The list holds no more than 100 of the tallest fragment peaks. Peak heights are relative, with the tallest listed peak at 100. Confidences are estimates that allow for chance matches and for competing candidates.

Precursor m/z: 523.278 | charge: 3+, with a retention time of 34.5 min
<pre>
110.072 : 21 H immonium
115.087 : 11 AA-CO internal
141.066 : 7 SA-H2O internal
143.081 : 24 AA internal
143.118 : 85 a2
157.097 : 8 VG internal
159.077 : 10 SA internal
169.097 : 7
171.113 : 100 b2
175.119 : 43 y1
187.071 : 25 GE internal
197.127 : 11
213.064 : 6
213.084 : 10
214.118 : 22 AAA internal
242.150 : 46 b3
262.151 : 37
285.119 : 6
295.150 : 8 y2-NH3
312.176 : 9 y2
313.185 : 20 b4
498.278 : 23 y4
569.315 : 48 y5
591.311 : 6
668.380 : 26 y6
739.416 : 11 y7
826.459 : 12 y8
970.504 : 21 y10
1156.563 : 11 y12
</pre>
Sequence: VAAAVGEGSSAVASVHR [near certain, 99%]
Chemical formula: C65H110N22O23
Calculated monoisotopic mass: 1566.8114 Da
Share of listed intensity explained: 88%
Stretches of unproven order: V1-A2, G6-E7, G8-S9, S14-V15

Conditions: Biological source: Microbacterium sp. LEw-1055. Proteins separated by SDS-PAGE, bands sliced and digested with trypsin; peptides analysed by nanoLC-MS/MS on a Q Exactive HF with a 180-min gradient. Sample details: strain: Viu22. Proteolysis was carried out with trypsin. Data acquired on Q Exactive HF.